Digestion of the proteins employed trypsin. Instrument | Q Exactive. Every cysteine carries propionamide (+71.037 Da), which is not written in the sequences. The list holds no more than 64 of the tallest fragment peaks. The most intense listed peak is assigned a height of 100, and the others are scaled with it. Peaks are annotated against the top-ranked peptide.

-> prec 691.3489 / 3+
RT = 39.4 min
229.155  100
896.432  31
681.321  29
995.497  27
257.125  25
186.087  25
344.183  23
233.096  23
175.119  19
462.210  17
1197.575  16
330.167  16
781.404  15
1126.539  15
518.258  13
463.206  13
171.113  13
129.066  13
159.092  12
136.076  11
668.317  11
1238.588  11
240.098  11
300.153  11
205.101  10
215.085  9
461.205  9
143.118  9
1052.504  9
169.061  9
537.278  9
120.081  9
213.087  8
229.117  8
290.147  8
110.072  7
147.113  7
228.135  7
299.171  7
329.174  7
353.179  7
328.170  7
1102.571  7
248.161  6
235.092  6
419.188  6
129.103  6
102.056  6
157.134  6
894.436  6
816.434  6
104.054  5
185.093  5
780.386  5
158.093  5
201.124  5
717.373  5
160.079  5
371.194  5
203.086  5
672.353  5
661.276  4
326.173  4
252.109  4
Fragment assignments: y1 (175.119), y2 (290.147), y3 (419.188), y4 (518.258), y5 (681.321), y6 (780.386), y7 (894.436), y8 (995.497), y9 (1052.504), y10 (1238.588), b3 (371.194), y1-NH3 (158.093), b2-H2O (240.098), b3-H2O (353.179), b6-H2O (717.373), b7-H2O (816.434), a1 (102.056), imm H (110.072), imm Y (136.076), imm W (159.092)
Candidate: EQLLNHVWGTNVYVEDR (near certain)
Formula: C92H138N26O29; Error: +6.1 ppm; Backbone bonds with an ion: 11 of 16; Residues the ladder does not order: E1-L3, L4-V7
Further peaks fit a co-eluting peptide: GQAMVDLMAQYR [z=2] - b2 (186.087), b3 (257.125), y4 (537.278), y5 (668.317), y6 (781.404), y7 (896.432), y9 (1126.539), y10 (1197.575)